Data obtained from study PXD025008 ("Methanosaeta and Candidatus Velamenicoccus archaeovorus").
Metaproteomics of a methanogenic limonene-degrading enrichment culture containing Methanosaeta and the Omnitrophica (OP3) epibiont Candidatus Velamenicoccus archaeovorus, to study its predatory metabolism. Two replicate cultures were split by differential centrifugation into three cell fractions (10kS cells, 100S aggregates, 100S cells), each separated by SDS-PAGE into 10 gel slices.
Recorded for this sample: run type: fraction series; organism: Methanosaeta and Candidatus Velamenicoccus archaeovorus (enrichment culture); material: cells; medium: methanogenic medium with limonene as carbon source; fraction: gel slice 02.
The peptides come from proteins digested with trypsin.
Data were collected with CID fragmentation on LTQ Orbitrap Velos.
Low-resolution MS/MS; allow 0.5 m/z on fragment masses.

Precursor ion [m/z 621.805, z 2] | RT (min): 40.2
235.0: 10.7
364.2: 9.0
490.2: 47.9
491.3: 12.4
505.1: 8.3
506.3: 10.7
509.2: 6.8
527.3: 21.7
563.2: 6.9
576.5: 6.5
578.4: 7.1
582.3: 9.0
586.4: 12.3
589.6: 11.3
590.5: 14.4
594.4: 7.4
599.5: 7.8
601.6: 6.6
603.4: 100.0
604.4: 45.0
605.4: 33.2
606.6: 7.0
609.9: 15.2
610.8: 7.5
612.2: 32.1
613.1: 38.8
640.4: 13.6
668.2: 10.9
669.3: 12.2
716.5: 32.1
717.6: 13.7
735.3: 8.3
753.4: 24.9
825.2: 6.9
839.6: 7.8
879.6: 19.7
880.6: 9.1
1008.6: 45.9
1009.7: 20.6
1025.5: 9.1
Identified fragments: y4+ (490.2); y5+ +I (603.4); y6+ +I (716.5); y7+ +Y (879.6); y8+ +E (1008.6); y8++ (505.1); y9++ +M[Oxidation] (578.4); b2+ +SM[Oxidation] (235.0); b3+ +E (364.2); b4+ +Y (527.3); b5+ +I (640.4); b6+ +I (753.4); y5-NH3+ (586.4); b4-H2O+ (509.2); b6-H2O+ (735.3); prec-H2O++ (613.1); y4+ isotope (491.3); y5+ isotope (604.4); y6+ isotope (717.6); y7+ isotope (880.6); y8+ isotope (1009.7)
Putative peptide: SM[Oxidation]EYIISVER [high, 99%]
PTMs: oxidation on M2
Elemental formula: C53H87N13O19S
Explained intensity: 70%
Bond coverage: 6 of 9
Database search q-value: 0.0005
Residues the ladder does not order: S7-R10